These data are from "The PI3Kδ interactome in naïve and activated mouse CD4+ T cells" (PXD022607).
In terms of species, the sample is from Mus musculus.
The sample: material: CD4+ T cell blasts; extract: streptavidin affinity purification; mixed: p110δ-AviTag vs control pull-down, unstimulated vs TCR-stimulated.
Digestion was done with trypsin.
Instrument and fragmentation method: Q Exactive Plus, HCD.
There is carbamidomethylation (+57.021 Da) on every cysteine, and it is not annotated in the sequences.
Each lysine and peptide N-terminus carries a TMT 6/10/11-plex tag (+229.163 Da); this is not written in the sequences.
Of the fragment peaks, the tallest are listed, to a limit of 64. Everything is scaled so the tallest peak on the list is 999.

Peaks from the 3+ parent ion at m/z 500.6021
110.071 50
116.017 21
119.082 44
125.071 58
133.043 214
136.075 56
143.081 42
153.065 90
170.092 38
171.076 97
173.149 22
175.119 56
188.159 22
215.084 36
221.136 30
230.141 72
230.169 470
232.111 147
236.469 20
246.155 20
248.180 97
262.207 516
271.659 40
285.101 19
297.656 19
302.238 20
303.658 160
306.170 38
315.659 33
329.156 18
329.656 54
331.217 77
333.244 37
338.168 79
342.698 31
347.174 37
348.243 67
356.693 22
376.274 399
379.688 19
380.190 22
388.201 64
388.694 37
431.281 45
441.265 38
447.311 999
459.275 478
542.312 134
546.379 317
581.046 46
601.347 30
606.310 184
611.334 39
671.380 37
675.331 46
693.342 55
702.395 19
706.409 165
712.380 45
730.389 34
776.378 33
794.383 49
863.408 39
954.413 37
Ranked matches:
1) TQM[Oxidation]STCVAK [high]
Chemical formula: C56[13C]8H112N14[15N]2O20S2
Monoisotopic mass: 1498.7889 Da
Mass error: -3.0 ppm
Protein match: Cytoskeleton-associated protein 5 (Ckap5, A2AGT5)
Protein positions: 1198-1206
Species: Mus musculus
Order taken from the database: none
Fragment matches: [(447.311, "y2"), (459.275, "b2"), (230.169, "intact tag"), (376.274, "y1"), (546.379, "y3"), (133.043, "immonium C(cam)"), (606.310, "b3"), (706.409, "y4"), (542.312, "b3-CH4SO"), (331.217, "b1"), (693.342, "b4"), (794.383, "b5"), (675.331, "b4-H2O"), (431.281, "a2"), (441.265, "b2-H2O"), (954.413, "b6"), (730.389, "b5-CH4SO"), (776.378, "b5-H2O")]